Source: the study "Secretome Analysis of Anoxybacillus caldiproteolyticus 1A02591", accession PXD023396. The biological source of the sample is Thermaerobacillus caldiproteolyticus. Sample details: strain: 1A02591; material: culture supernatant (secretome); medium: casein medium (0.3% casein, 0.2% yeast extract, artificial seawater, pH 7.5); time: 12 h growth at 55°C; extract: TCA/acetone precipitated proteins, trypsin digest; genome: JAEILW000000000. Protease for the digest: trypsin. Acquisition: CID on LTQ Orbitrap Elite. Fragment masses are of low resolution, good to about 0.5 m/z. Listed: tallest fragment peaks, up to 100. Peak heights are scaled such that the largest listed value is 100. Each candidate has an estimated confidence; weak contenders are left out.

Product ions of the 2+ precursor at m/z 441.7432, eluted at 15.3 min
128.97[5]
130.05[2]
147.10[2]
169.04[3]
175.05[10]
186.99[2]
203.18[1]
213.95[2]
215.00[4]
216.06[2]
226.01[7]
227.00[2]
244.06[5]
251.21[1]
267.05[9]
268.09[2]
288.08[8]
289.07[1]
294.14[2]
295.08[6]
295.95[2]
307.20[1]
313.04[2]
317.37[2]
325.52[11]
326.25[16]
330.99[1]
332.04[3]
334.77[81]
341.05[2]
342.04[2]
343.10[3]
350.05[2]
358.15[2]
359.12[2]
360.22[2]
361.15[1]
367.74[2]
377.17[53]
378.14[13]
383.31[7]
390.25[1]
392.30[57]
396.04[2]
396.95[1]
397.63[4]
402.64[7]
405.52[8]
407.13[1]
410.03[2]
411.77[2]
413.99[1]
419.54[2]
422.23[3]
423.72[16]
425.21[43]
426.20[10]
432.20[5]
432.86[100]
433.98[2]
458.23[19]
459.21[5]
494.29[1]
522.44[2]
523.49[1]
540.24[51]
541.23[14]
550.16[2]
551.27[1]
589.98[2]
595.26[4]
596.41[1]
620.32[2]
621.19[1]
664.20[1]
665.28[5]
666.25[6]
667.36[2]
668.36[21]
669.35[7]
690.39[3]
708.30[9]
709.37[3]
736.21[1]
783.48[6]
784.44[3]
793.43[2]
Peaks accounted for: 175.05 is y1, 288.08 is y2, 425.21 is y3, 540.24 is y4, 668.36 is y5, 334.77 is y5²⁺, 783.48 is y6, 392.30 is y6²⁺, 215.00 is b2, 343.10 is b3, 458.23 is b4, 595.26 is b5, 708.30 is b6, 690.39 is b6-H2O, 186.99 is a2, 432.86 is precursor-H2O²⁺, 426.20 is y3 13C, 459.21 is b4 13C, 541.23 is y4 13C, 596.41 is b5 13C, 669.35 is y5 13C, 709.37 is b6 13C, 784.44 is y6 13C
ID: VDKDHLR
Confidence in the match: 0.99
Runners-up: -
Elemental formula: C37H63N13O12
Calculated monoisotopic mass: 881.4719 Da
Matched intensity: 64%
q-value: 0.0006
Taxon: Thermaerobacillus caldiproteolyticus